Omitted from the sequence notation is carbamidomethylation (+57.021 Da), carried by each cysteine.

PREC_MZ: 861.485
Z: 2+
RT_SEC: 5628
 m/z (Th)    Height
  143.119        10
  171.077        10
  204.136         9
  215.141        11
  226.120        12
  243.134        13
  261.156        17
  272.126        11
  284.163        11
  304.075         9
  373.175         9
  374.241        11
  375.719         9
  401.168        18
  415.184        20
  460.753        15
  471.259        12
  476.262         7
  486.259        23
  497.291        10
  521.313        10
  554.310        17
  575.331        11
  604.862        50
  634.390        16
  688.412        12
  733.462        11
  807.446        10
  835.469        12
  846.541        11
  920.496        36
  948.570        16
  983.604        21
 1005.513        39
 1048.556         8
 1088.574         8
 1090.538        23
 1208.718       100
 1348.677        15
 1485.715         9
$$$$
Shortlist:
- IEDGVPQHLVLFLGGK, probability 0.99
Theoretical neutral mass: 1720.9512 Da | Bonds covered: 11 of 15 | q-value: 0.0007 | Protein: Collagen alpha-3(VI) chain (Col6a3, E9PWQ3) | Precursor neutral mass: 1720.955 Da | Residues whose order the peaks leave open: I1-E2, D3-G4, P6-Q7, G15-K16
Annotation:
204.14	y(2)
215.14	a(2)
226.12	PQ internal
243.13	b(2)
261.16	y(3)
272.13	DGV internal
374.24	y(4)
401.17	EDGV internal
415.18	b(4)
476.26	PQHL internal
486.26	b(9)-18^2
521.31	y(5)
575.33	PQHLV internal
604.86	y(11)^2
634.39	y(6)
688.41	PQHLVL internal
733.46	y(7)
846.54	y(8)
983.60	y(9)
1088.57	b(10)
1208.72	y(11)

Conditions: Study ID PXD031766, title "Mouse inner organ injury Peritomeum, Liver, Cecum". Material from Mus musculus was analysed. Sample details: strain: C57BL/6J; genotype: wild type; material: peritoneum; site: original labeled patch; treatment: surface matrix labeling with NHS-biotin and distant injury; time: 24 hours post injury; extract: streptavidin pulldown of biotin-labeled matrix. Peptides were generated by digestion with trypsin. MS2 spectra: HCD, acquired on Q Exactive HF.